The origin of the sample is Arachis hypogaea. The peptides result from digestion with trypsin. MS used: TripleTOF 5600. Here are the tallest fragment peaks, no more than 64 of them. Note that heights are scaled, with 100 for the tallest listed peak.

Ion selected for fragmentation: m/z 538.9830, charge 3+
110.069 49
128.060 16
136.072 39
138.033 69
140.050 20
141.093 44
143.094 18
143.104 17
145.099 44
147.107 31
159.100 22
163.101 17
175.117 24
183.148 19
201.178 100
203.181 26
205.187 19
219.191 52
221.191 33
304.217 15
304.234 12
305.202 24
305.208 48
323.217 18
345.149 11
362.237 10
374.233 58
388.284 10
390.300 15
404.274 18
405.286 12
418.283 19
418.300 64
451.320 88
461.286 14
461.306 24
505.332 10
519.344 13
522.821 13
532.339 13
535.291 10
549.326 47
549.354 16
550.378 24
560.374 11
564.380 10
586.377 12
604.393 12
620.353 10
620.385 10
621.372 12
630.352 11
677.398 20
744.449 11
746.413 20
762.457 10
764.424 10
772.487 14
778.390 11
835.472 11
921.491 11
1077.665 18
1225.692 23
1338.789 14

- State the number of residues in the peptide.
  10 residues long.

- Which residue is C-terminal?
  Lysine, symbol K.

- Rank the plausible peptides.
  [iTRAQ8plex]-LMAGSAETVK[iTRAQ8plex] (99%)

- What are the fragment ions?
  y1 (451.320), b1 (418.300), y2 (550.378), b4 (677.398), b5-H2O (746.413), a1 (390.300), b6 (835.472), b3 (620.385), b5 (764.424), y4-H2O (762.457)